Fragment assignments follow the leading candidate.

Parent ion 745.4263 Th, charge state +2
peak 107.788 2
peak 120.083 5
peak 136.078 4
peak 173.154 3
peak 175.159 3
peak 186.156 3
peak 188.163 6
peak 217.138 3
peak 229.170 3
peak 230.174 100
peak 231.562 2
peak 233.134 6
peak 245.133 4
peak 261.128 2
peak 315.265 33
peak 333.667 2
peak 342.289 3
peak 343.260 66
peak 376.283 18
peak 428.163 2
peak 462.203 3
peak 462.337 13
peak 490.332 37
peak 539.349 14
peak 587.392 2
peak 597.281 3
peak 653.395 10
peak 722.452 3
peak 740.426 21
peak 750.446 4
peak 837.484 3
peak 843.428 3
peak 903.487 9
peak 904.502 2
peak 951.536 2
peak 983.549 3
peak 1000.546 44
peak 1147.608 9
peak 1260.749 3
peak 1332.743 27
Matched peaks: y1 +K(tmt) at 376.28 | y2 +Y at 539.35 | y3 +N at 653.40 | y4 +S at 740.43 | y5 +Y at 903.49 | y6 +P at 1000.55 | y7 +F at 1147.61 | b1 +(tmt)-L at 343.26 | b2 +F at 490.33 | b3 +P at 587.39 | b4 +Y at 750.45 | b5 +S at 837.48 | b6 +N at 951.54 | a1 at 315.27 | a2 at 462.34 | a4 at 722.45 | int. FP-28 at 217.14 | int. PY-28 at 233.13 | int. FP at 245.13 | int. PY at 261.13 | int. PYSN at 462.20 | immonium F at 120.08 | immonium Y at 136.08 | whole tag at 230.17
Proposed sequence: (tmt)-LFPYSNYK(tmt), probability 99%
PTMs: a TMT 6/10/11-plex tag on the N-terminus and a TMT 6/10/11-plex tag on K8; Molecular formula: C67[13C]8H110N12[15N]2O17; Theoretical neutral mass: 1488.8382 Da; Bond coverage: 7 of 7; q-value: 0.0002; Species: Mus musculus; Precursor neutral mass: 1488.838 Da

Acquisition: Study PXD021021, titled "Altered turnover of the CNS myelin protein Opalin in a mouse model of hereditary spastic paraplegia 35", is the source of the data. Sample from Mus musculus. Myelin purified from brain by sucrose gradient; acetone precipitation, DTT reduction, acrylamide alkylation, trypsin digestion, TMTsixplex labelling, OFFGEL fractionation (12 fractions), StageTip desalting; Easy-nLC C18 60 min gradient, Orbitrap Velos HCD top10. Sample conditions: material: brain myelin; mixed conditions: wild type and FA2H knockout at 6, 13 and 17 months. Protein digestion was performed with trypsin. For these measurements the instrument was LTQ Orbitrap Velos. The peak lists were processed by MaxQuant, which moves fragments of known charge to their 1+ m/z.